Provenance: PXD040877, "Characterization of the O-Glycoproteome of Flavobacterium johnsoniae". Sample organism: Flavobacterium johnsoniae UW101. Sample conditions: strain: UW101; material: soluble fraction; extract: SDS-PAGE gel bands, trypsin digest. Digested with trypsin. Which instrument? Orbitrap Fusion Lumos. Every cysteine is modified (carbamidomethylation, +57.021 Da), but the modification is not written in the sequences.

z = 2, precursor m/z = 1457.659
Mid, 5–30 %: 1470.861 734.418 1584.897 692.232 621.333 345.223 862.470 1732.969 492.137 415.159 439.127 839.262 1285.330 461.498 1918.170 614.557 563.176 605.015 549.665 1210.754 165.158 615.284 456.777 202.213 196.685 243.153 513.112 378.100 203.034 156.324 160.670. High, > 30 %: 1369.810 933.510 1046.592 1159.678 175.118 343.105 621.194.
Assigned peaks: y1 +R = 175.118 | y3 +AV = 345.223 | y5 +FE = 621.333 | y6 +L = 734.418 | y7 +Q = 862.470 | y8 +A = 933.510 | y9 +I = 1046.592 | y10 +L = 1159.678 | y12 +PI = 1369.810 | y13 +T = 1470.861 | y14 +N = 1584.897 | b3 +[Gln->pyro-Glu]-QAC = 343.105 | b5 +YD = 621.194 | b6 +A = 692.232 | b7 +M[Oxidation] = 839.262 | internal CYD = 439.127 | internal M[Oxidation]NDD = 492.137
Ranking:
  [Gln->pyro-Glu]-QACYDAM[Oxidation]NDDFNTPILIAQLFEAVR - 0.99
Mods: cyclisation to pyroglutamate on the N-terminus and oxidation on M7 | Molecular formula: C128H192N32O42S2 | Theoretical neutral mass: 2913.3313 Da | Intensity explained: 77% | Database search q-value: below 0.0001 | Organism: Flavobacterium johnsoniae | Measured neutral mass: 2913.303 Da | Residues whose order the peaks leave open: Q1-C3, Y4-D5, N8-F11, P14-I15, F21-E22, A23-V24